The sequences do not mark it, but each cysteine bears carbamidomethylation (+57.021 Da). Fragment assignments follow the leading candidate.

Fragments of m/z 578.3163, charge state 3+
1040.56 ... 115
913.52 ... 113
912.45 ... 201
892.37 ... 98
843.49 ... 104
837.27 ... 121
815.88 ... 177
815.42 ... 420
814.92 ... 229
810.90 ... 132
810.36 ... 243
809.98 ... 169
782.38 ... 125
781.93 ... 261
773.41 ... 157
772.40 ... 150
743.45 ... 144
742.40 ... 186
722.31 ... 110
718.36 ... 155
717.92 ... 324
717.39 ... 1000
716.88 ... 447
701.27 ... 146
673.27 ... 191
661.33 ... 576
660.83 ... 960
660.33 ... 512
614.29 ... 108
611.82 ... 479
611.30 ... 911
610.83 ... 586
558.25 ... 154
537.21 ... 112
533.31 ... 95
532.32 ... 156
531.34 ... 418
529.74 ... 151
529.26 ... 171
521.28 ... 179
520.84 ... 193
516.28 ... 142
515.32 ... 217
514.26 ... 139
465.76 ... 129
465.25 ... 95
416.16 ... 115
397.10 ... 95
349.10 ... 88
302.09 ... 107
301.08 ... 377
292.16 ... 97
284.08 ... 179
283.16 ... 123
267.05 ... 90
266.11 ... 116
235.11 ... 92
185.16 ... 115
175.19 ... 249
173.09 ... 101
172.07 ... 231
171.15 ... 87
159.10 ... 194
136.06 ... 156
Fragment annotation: 175.19 -> y_1 +R, 531.34 -> y_4 +SLR, 465.76 -> y_8 2+, 529.26 -> y_9 2+ +Q, 611.30 -> y_10 2+ +Y, 660.83 -> y_11 2+ +V, 717.39 -> y_12 2+ +I, 781.93 -> y_13 2+ +E, 810.36 -> y_14 2+ +G, 172.07 -> b_2 +NG, 301.08 -> b_3 +E, 742.40 -> y_6-NH3, 283.16 -> b_3-H2O, 284.08 -> b_3-NH3, 397.10 -> b_4-NH3, 136.06 -> Imm-Y, 532.32 -> y_4 isotope
First choice: NGEIVYQGILDSLRR
Match confidence: almost certain, 99%
Modified residues: none
Chemical formula: C75H125N23O24
Calculated monoisotopic mass: 1731.9268 Da
Matched intensity: 40%
Backbone bonds with an ion: 9 of 14
Source protein: Translation initiation factor IF-2 (infB, Q10XM3)
Species: Trichodesmium erythraeum
Precursor neutral mass: 1731.927 Da

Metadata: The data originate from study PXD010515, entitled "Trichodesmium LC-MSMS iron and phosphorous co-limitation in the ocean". Sample from Trichodesmium erythraeum IMS101. Conditions of this sample: strain: IMS101. For digestion, trypsin was used. The instrument in this experiment was Orbitrap Fusion. Fragment masses are of low resolution, good to about 0.5 m/z.